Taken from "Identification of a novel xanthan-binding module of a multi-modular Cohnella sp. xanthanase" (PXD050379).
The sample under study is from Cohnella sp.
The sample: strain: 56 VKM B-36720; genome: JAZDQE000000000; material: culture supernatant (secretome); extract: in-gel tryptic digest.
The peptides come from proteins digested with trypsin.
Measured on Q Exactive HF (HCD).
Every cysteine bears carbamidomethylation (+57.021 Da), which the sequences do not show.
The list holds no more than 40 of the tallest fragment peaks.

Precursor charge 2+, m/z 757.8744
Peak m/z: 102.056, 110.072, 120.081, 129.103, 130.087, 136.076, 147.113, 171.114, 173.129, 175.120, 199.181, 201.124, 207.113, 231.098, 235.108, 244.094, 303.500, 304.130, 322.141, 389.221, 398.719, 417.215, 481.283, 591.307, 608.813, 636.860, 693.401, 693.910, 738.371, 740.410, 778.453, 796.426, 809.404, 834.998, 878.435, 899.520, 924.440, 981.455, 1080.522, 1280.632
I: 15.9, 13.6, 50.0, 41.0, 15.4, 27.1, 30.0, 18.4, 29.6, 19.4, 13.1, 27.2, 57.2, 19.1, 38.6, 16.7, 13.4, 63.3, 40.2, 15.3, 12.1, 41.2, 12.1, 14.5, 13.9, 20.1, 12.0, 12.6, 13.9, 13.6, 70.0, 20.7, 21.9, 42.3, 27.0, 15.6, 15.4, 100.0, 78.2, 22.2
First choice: SFSIVGDAFSDEIK (confidence 99%)
Modifications: none | Elemental formula: C68H103N15O24 | Mass error: +2.8 ppm | Bond coverage: 8 of 13 | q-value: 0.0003 | Protein: Trans-2-enoyl-CoA reductase [NADH] (fabV, A0ABT6TKM9) | Residues: 104-117 | Precursor neutral mass: 1513.734 Da
Annotation: 102.056 -> immonium E; 120.081 -> immonium F; 129.103 -> y1-18; 130.087 -> y1-17; 147.113 -> y1; 173.129 -> int SI-28; 201.124 -> int SI; 207.113 -> a2; 235.108 -> b2; 244.094 -> int GDA; 304.130 -> b3-18; 322.141 -> b3; 417.215 -> b4-18; 738.371 -> y6; 809.404 -> y7; 924.440 -> b9; 981.455 -> y9; 1080.522 -> y10; 1280.632 -> y12